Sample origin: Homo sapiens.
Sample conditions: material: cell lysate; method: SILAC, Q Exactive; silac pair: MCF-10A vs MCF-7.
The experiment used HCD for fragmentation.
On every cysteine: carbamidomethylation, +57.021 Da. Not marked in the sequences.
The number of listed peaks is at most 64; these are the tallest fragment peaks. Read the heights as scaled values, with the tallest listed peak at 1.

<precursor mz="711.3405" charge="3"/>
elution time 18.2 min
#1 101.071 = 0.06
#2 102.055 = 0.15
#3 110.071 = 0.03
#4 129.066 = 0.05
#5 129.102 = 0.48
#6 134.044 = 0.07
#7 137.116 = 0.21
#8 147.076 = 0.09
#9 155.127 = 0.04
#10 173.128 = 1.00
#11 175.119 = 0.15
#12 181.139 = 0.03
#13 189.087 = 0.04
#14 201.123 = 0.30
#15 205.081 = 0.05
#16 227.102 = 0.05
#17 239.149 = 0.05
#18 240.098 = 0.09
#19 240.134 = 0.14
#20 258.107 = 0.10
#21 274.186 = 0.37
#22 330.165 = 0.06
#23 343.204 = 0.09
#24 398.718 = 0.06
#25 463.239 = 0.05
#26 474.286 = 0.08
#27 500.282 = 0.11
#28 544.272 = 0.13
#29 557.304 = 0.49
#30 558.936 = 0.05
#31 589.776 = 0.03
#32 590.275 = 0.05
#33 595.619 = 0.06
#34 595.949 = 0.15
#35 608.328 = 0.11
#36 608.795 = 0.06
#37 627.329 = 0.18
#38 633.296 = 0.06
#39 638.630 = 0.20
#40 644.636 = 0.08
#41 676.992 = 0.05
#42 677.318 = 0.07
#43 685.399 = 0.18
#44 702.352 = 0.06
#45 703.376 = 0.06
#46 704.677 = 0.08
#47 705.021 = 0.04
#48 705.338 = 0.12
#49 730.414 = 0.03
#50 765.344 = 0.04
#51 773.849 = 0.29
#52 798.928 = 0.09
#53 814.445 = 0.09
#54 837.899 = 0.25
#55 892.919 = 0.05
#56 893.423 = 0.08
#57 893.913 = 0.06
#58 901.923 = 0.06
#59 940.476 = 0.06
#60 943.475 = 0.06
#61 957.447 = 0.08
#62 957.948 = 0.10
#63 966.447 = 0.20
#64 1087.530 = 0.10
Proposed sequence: SIEQKSNEEGSEEKGPEVR [99%]
Modified residues: none
Mass error: -1.5 ppm
Explained intensity: 64%
Bonds covered: 13 of 18
From protein: 14-3-3 protein sigma (SFN, P31947)
Marked peaks:
y1	175.12
y2	274.19
y4	500.28
y5	557.30
y6	685.40
y6^2	343.20
y7	814.45
y8	943.48
y10	1087.53
y10^2	544.27
y11^2	608.80
y14^2	773.85
y15^2	837.90
y16^2	901.92
y17^2	966.45
y17^3	644.64
b2	201.12
b3	330.17
y7-18^2	398.72
y8-18^2	463.24
y14-17^2	765.34
y16-18^2	892.92
y16-17^2	893.42
y17-18^2	957.45
y17-17^2	957.95
a2	173.13
prec-18^3	705.34
PE internal	227.10
EQ-18 internal	240.10
EQ internal	258.11
imm Q	101.07
imm E	102.06